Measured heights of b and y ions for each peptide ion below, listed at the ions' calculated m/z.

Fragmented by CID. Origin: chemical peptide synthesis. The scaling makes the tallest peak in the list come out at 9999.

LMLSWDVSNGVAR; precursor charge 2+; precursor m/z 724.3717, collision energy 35
603.321 (9999) y6
817.416 (9096) y8
1090.528 (7504) y10
1003.496 (6074) y9
702.389 (5136) y7
602.309 (5043) y11²⁺
1203.612 (3864) y11
516.289 (2844) y5
845.423 (1824) b7
245.132 (1611) b2
402.246 (1556) y4
631.327 (1389) b5
502.251 (1363) y9²⁺
246.156 (1213) y2
746.354 (1165) b6
1202.587 (1050) b11
445.248 (1006) b4
358.216 (977) b3
667.830 (834) y12²⁺
1273.625 (702) b12
932.455 (682) b8
1046.498 (414) b9
1103.519 (355) b10
345.224 (340) y3
545.767 (219) y10²⁺
302.164 (133) y6²⁺
409.212 (73) y8²⁺
1334.652 (59) y12

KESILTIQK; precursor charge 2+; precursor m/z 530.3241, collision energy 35
931.546 (9999) y8
802.503 (7641) y7
913.535 (2937) b8
785.477 (2605) b7
602.387 (2500) y5
489.303 (2207) y4
258.145 (1640) b2
571.345 (1000) b5
672.393 (892) b6
715.471 (869) y6
458.261 (734) b4
275.171 (726) y2
388.255 (604) y3
457.271 (134) b8²⁺
345.177 (126) b3
393.242 (46) b7²⁺
466.277 (36) y8²⁺
286.176 (26) b5²⁺
358.239 (21) y6²⁺

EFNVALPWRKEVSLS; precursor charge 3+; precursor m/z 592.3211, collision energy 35
749.922 (9999) y13²⁺
607.848 (8925) y10²⁺
692.901 (5971) y12²⁺
818.473 (1020) y7
490.230 (886) b4
835.457 (801) b14²⁺
277.118 (481) b2
391.161 (386) b3
561.267 (342) b5
502.780 (341) y8²⁺
551.306 (294) y9²⁺
409.740 (268) y7²⁺
557.296 (236) b9²⁺
674.351 (227) b6
823.457 (183) y14²⁺
735.399 (143) b12²⁺
534.277 (133) y5
778.915 (110) b13²⁺
306.166 (99) y3
662.372 (97) y6
219.134 (94) y2
405.234 (81) y4
957.483 (69) b8
1101.605 (52) y9
1004.552 (27) y8
331.690 (23) y6²⁺
621.343 (17) b10²⁺
1113.584 (8) b9

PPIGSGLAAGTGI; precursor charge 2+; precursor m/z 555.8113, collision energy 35
764.430 (9999) b9
922.499 (8134) b11
489.267 (8017) y6
693.393 (7724) b8
418.230 (5986) y5
347.193 (4382) y4
979.521 (4274) b12
622.356 (2968) b7
189.123 (2644) y2
821.452 (2301) b10
452.250 (1752) b5
509.272 (1297) b6
803.426 (1078) y10
290.171 (891) y3
659.372 (740) y8
308.197 (552) b3
746.404 (415) y9
365.218 (314) b4
916.510 (134) y11
602.351 (87) y7
1013.563 (61) y12

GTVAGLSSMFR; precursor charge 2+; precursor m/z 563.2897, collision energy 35
797.397 (9999) y7
627.292 (8749) y5
540.260 (5229) y4
868.435 (4238) y8
499.287 (2612) b6
740.376 (2510) y6
329.182 (2344) b4
453.228 (2264) y3
484.255 (2247) y9²⁺
322.187 (2118) y2
586.320 (1806) b7
804.392 (1167) b9
258.145 (770) b3
673.352 (727) b8
951.460 (692) b10
386.203 (629) b5
967.503 (349) y9
434.721 (233) y8²⁺
175.119 (218) y1
534.779 (116) y10²⁺
314.150 (43) y5²⁺
399.202 (36) y7²⁺
370.692 (26) y6²⁺
159.076 (15) b2
1068.551 (2) y10

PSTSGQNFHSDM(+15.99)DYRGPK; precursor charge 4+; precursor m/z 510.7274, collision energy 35
310.679 (9999) y5²⁺
710.775 (7275) b13²⁺
619.272 (5502) y16³⁺
494.886 (4829) y12³⁺
648.283 (4829) y17³⁺
585.590 (4055) y15³⁺
620.352 (2450) y5
611.269 (2243) y10²⁺
579.744 (2213) b11²⁺
556.579 (1859) y14³⁺
441.711 (1732) y7²⁺
877.881 (1478) y15²⁺
542.740 (927) y9²⁺
499.224 (887) y8²⁺
741.825 (867) y12²⁺
478.715 (729) b9²⁺
684.804 (706) y11²⁺
834.365 (649) y14²⁺
456.872 (587) y11³⁺
457.288 (587) y4
599.581 (520) b16³⁺
185.092 (499) b2
407.849 (453) y10³⁺
580.574 (391) b15³⁺
672.295 (373) b7
558.252 (371) b6
653.262 (352) b12²⁺
537.572 (325) y13³⁺
373.172 (201) b4
819.363 (184) b8
362.162 (171) y9³⁺
286.140 (165) b3
430.193 (145) b5
631.932 (126) b17³⁺
522.231 (110) b10²⁺
956.422 (84) b9
368.193 (83) y6²⁺
229.148 (62) y4²⁺
735.378 (51) y6
1043.454 (45) b10
244.166 (37) y2
997.441 (29) y8
147.113 (26) y1
333.152 (22) y8³⁺
898.868 (18) b16²⁺
1221.532 (17) y10
870.358 (16) b15²⁺
153.101 (16) y4³⁺
207.455 (14) y5³⁺

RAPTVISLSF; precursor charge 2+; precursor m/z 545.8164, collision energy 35
463.277 (9999) b9²⁺
838.515 (4072) b8
253.118 (2812) y2
638.398 (2658) b6
419.761 (1451) b8²⁺
453.234 (1435) y4
925.547 (1174) b9
725.430 (845) b7
525.314 (833) b5
566.318 (563) y5
166.086 (508) y1
366.202 (333) y3
363.219 (237) b7²⁺
426.246 (196) b4
228.146 (114) b2
863.487 (111) y8
319.703 (91) b6²⁺
665.387 (81) y6
263.161 (22) b5²⁺
766.435 (13) y7
325.198 (6) b3
934.524 (2) y9

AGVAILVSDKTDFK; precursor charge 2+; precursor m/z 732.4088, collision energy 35
1170.636 (9999) b12
1052.562 (7299) y9
939.478 (7065) y8
840.410 (5707) y7
294.181 (3549) y2
638.351 (2993) y5
525.340 (2197) b6
1165.646 (1985) y10
618.845 (1898) y11²⁺
412.255 (1756) b5
624.408 (1609) b7
299.171 (1531) b4
1317.705 (1178) b13
753.378 (1154) y6
510.256 (1033) y4
826.467 (1029) b9
583.327 (850) y10²⁺
668.380 (612) y12²⁺
1055.609 (595) b11
1236.683 (569) y11
409.208 (493) y3
228.134 (375) b3
696.890 (371) y13²⁺
954.562 (337) b10
711.440 (332) b8
1335.752 (264) y12
659.356 (124) b13²⁺
528.308 (89) b11²⁺
470.243 (67) y8²⁺
420.709 (61) y7²⁺
477.785 (25) b10²⁺

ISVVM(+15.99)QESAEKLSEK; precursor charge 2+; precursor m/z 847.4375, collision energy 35
697.845 (9999) y12²⁺
891.478 (9359) y8
747.379 (8285) y13²⁺
804.446 (7372) y7
1148.579 (7011) y10
604.366 (6620) y5
1295.615 (6308) y11
1020.521 (6118) y9
363.187 (5214) y3
803.397 (4960) b7
648.311 (4538) y11²⁺
476.271 (4365) y4
1331.688 (3794) b12
733.409 (3657) y6
790.895 (3444) y14²⁺
1090.509 (2707) b10
666.347 (2566) b12²⁺
774.385 (2070) b14²⁺
1547.762 (1832) b14
399.260 (1634) b4
1218.604 (1623) b11
674.354 (1545) b6
1394.683 (1438) y12
276.155 (1429) y2
1418.720 (1321) b13
546.296 (1236) b5
300.192 (1140) b3
961.466 (806) b9
890.429 (562) b8
446.243 (440) y8²⁺
1493.752 (259) y13